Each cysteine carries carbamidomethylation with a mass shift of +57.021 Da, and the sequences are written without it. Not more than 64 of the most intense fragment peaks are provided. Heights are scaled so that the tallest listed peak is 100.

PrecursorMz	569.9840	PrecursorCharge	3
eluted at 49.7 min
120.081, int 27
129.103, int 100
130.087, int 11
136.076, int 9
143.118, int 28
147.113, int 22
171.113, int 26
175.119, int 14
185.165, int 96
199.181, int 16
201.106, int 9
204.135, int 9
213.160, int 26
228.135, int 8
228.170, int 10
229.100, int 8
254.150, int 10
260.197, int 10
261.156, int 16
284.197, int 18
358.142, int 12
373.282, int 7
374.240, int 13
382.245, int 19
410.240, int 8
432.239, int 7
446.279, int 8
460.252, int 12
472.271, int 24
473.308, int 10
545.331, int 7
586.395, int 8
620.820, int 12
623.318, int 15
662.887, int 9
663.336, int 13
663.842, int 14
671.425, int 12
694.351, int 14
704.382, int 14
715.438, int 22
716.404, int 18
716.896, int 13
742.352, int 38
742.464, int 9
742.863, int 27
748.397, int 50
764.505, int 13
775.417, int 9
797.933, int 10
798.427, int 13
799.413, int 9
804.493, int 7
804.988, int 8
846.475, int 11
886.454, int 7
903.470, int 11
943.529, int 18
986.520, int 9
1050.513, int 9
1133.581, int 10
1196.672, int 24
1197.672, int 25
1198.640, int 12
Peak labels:
| m/z | ion |
|---|---|
| 147.113 | y1 +K |
| 260.197 | y2 +L |
| 373.282 | y3 +L |
| 704.382 | y6 +SED |
| 775.417 | y7 +A |
| 903.470 | y8 +Q |
| 1050.513 | y9 +M[Oxidation] |
| 663.336 | y11^2 +KF |
| 748.397 | y13^2 +GL |
| 797.933 | y14^2 +V |
| 213.160 | b2 +LV |
| 129.103 | y1-H2O |
| 130.087 | y1-NH3 |
| 886.454 | y8-NH3 |
| 986.520 | y9-CH4SO |
| 1133.581 | y10-CH4SO |
| 185.165 | a2 |
| 446.279 | internal GLKF |
| 120.081 | F immonium |
| 663.842 | y11^2 isotope |
Peptide call: LVGLKFM[Oxidation]QASEDLLK
Match confidence: confident, 99%
Calculated monoisotopic mass: 1706.9277 Da
Precursor error: +1.4 ppm
Backbone bonds with an ion: 10 of 14
Observed mass: 1706.930 Da

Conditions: Sample species: Homo sapiens. Digested with trypsin. Fragmentation mode: HCD.